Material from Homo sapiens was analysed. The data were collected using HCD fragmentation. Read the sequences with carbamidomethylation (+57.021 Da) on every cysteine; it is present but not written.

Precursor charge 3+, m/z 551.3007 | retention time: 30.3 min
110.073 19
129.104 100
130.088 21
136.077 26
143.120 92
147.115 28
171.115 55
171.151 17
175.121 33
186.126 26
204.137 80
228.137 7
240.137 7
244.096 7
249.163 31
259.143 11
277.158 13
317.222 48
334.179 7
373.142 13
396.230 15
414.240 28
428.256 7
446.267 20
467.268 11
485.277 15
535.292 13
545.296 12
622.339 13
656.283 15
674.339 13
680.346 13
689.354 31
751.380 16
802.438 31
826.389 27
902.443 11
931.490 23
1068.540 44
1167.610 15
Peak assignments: y1+ +K (147.12), y2+ +G (204.14), y3+ +I (317.22), y4+ +E (446.27), y6+ +NE (689.35), y7+ +L (802.44), y8+ +E (931.49), y9+ +H (1068.54), y10+ +V (1167.61), y1-H2O+ (129.10), y1-NH3+ (130.09), y2-H2O+ (186.13), y4-H2O+ (428.26), prec-H2O+++ (545.30), internal NEE (373.14), immonium H (110.07)
Top hit: KAERVHELNEEIGK [almost certain, 99%]
Modifications: none | Calculated mass: 1650.8689 Da | Mass error: +6.9 ppm | Matched intensity: 51% | From protein: Putative RNA-binding protein Luc7-like 2 (LUC7L2, Q9Y383) | Protein's organism: Homo sapiens | Precursor neutral mass: 1650.880 Da